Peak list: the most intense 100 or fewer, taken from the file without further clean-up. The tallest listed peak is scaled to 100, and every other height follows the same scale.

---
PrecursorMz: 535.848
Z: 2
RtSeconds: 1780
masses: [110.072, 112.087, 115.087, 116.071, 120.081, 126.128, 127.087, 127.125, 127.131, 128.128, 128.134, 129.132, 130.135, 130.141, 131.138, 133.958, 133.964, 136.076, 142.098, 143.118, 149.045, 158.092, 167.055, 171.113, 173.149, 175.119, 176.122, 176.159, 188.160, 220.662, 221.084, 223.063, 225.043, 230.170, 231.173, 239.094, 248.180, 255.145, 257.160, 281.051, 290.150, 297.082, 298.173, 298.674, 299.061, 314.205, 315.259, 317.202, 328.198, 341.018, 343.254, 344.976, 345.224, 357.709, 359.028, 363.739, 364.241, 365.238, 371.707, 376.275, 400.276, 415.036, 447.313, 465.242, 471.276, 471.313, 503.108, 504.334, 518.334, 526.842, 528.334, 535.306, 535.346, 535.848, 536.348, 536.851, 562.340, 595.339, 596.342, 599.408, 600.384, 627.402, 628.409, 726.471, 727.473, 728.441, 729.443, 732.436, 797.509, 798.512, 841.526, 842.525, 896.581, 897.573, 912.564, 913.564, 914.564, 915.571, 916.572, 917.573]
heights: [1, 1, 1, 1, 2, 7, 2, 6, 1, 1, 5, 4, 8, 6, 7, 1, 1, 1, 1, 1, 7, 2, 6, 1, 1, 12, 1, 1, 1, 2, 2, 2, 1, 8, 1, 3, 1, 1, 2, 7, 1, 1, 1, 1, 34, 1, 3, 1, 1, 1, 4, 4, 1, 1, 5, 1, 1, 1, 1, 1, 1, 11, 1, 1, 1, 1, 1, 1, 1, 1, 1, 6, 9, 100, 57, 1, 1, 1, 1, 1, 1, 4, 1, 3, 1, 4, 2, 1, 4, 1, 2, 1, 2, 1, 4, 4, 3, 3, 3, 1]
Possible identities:
  [+229.1629]-IGAGVVAVR (99%)
Monoisotopic mass: 1069.6811 Da; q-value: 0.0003; Protein: Flavodoxin family protein (DQK91_06290, A0A6P1ZI48); Residues: 118-126; Species: Oceanidesulfovibrio marinus; Order not shown by the fragments: none
Labelled peaks: Imm-R-NH3 at 112.087; reporter at 126.128; reporter at 127.125; reporter at 127.131; reporter at 128.128; reporter at 128.134; reporter at 129.132; reporter at 130.135; reporter at 130.141; reporter at 131.138; y1-NH3 at 158.092; y1 at 175.119; y1 M+1 at 176.122; tag ion at 230.170; tag ion M+1 at 231.173; y2-NH3 at 257.160; a1 at 315.259; y3-NH3 at 328.198; b1 at 343.254; y3 at 345.224; b2 at 400.276; b3 at 471.313; prec-H2O(2+) at 526.842; b4 at 528.334; prec(2+) at 535.848; prec(2+) M+1 at 536.348; prec(2+) M+2 at 536.851; a5 at 599.408; y6 at 600.384; b5 at 627.402; b5 M+1 at 628.409; b6 at 726.471; b6 M+1 at 727.473; y8 at 728.441; y8 M+1 at 729.443; b7 at 797.509; b7 M+1 at 798.512; b8 at 896.581

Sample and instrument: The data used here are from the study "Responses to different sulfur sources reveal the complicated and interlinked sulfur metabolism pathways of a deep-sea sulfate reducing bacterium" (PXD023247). The sample derives from Oceanidesulfovibrio marinus. The sample: run type: fraction series; strain: CS1; material: cells. Protease: trypsin. Acquisition details: instrument Q Exactive Plus, fragmentation HCD.